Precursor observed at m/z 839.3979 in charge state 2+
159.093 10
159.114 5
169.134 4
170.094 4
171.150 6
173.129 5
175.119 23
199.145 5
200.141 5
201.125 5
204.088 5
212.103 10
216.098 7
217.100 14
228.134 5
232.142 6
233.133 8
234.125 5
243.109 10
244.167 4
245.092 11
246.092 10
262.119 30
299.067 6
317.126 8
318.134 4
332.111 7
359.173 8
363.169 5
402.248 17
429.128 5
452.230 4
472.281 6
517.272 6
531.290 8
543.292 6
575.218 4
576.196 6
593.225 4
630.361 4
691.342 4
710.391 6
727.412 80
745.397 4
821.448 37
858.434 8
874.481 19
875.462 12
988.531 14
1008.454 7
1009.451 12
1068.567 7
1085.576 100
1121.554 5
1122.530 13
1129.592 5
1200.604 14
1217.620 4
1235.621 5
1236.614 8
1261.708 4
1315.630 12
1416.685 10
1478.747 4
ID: FNTDDPNFPLDNLR - 0.99
Modified residues: none
Theoretical neutral mass: 1676.7794 Da
Cleavages seen: 11 of 13
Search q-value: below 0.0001
Neutral mass: 1676.781 Da
Assignments: y1+ 175.12; NL-CO internal 200.14; PN internal 212.10; NT internal 216.10; NL internal 228.13; a2+ 234.13; b2-NH3+ 245.09; b2+ 262.12; TDD internal 332.11; PNF internal 359.17; b3+ 363.17; y3+ 402.25; y4+ 517.27; y9++ 543.29; b5-H2O+ 575.22; b5-NH3+ 576.20; b5+ 593.23; y5+ 630.36; y6-NH3+ 710.39; y6+ 727.41; y7+ 874.48; y8+ 988.53; y9+ 1085.58; y10+ 1200.60; y11+ 1315.63; y12+ 1416.69

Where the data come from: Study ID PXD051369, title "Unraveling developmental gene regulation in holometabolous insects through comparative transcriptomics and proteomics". Biological source: Bombyx mori. Experimental condition: material: whole animal; time: pupa, day 3 post-pupation; stage: pupa. Digestion enzyme: trypsin. Run on Orbitrap Exploris 480, fragmented with HCD.